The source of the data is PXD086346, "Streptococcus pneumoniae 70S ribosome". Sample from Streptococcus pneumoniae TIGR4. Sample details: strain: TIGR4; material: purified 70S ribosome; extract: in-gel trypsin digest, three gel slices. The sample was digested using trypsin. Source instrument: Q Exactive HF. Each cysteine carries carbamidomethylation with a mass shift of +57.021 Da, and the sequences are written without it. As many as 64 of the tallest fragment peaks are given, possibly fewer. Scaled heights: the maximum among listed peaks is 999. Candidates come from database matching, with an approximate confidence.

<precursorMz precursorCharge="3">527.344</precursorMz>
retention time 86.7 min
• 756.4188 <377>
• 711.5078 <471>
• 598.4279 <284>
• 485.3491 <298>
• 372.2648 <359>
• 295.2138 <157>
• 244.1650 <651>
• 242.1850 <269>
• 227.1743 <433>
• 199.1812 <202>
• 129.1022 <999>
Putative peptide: KLSLANEILLIKPK
Reliability: 99%
PTMs: none; Molecular formula: C74H134N18O19
Annotated peaks:
• 756.4188 <377> (b7)
• 711.5078 <471> (y6)
• 598.4279 <284> (y5)
• 485.3491 <298> (y4)
• 372.2648 <359> (y3)
• 295.2138 <157> (n/a)
• 244.1650 <651> (y2)
• 242.1850 <269> (b2)
• 227.1743 <433> (IL internal)
• 199.1812 <202> (IL-CO internal)
• 129.1022 <999> (y1-H2O)